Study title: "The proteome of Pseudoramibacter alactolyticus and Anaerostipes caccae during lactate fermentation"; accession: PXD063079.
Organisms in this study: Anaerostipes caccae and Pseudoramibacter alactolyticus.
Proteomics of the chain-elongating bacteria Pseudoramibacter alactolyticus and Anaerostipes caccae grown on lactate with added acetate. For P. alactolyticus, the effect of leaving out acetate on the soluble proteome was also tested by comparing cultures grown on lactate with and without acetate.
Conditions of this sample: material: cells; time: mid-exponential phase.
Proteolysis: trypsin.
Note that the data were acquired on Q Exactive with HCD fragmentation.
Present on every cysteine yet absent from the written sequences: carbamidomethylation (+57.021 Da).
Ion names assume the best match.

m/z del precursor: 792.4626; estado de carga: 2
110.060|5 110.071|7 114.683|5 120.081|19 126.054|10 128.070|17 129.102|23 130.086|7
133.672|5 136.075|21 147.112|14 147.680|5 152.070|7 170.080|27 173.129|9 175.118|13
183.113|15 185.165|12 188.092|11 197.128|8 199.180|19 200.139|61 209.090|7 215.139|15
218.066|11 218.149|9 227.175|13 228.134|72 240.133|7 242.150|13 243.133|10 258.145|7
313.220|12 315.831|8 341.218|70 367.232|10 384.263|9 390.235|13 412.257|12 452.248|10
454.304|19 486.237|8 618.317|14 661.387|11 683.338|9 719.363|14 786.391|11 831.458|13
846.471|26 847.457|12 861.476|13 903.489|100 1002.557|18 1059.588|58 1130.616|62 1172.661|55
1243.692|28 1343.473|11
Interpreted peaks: 129.102: y1-H2O; 130.086: y1-NH3; 147.112: y1; 197.128: internal TI-H2O; 199.180: internal IL-CO; 200.139: a2; 215.139: internal TI; 218.149: y2; 227.175: internal IL; 228.134: b2; 242.150: internal LAG; 313.220: a3; 341.218: b3; 390.235: y4; 452.248: y10²⁺; 454.304: b4; 661.387: y7; 846.471: y9; 903.489: y10; 1002.557: y11; 1059.588: y12; 1130.616: y13; 1243.692: y14
Suggested sequence: NILLAGVGGQGTITAAK
Match probability: 99%
Modifications: none
Calculated mass: 1582.9043 Da
Precursor mass error: +4.0 ppm
Source protein: Putative indolepyruvate ferredoxin oxidoreductase, beta subunit (HMP0721_0622, E6MF39)
Location: 8-24
Order not shown by the fragments: N1-I2, G9-Q10, G11-I13, T14-A15